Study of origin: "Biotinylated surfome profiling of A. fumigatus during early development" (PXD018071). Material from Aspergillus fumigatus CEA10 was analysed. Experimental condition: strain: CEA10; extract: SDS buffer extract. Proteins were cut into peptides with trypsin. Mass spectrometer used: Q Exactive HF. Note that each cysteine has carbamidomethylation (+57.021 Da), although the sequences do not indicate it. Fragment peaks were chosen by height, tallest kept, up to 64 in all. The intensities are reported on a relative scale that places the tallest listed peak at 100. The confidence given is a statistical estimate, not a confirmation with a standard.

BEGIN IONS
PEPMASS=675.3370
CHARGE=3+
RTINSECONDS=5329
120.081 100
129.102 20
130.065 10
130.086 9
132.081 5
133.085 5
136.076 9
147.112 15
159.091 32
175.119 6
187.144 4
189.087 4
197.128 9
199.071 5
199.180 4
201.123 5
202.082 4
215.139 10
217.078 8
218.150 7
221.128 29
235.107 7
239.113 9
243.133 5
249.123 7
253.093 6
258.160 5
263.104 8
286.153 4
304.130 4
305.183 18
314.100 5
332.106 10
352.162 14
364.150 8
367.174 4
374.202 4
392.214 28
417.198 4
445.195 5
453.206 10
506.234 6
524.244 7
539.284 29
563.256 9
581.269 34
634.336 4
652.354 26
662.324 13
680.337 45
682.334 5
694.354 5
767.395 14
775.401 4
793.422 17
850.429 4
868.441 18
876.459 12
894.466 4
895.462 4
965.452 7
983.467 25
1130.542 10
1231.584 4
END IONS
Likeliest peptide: VDHTAGVLTFDTDIFSSAK
Assignment confidence: 0.99
Lower-ranked matches: none
Mods: none
Theoretical neutral mass: 2022.9898 Da
Precursor error: -0.3 ppm
Intensity explained: 80%
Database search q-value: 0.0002
Organism: Aspergillus fumigatus
Observed mass: 2022.989 Da
Residues whose order the peaks leave open: V1-H3, D13-I14
Matched peaks: y1 147.11, y2 218.15, y3 305.18, y4 392.21, y5 539.28, y7 767.40, y8 868.44, y9 983.47, y10 1130.54, y11 1231.58, b3 352.16, b4 453.21, b5 524.24, b6 581.27, b7 680.34, b8 793.42, b9 894.47, y1-H2O 129.10, y1-NH3 130.09, y2-NH3 201.12, y4-H2O 374.20, y8-H2O 850.43, y9-H2O 965.45, b5-H2O 506.23, b6-H2O 563.26, b7-H2O 662.32, b8-H2O 775.40, b9-H2O 876.46, LT-CO internal 187.14, LT-H2O internal 197.13, LT internal 215.14, TF-CO internal 221.13, FS internal 235.11, HT internal 239.11, TF internal 249.12, DH internal 253.09, FD internal 263.10, DTD-H2O internal 314.10, DTD internal 332.11, TFD internal 364.15, HTAG internal 367.17, DTDI internal 445.20, Imm-F 120.08, b9 iso1 895.46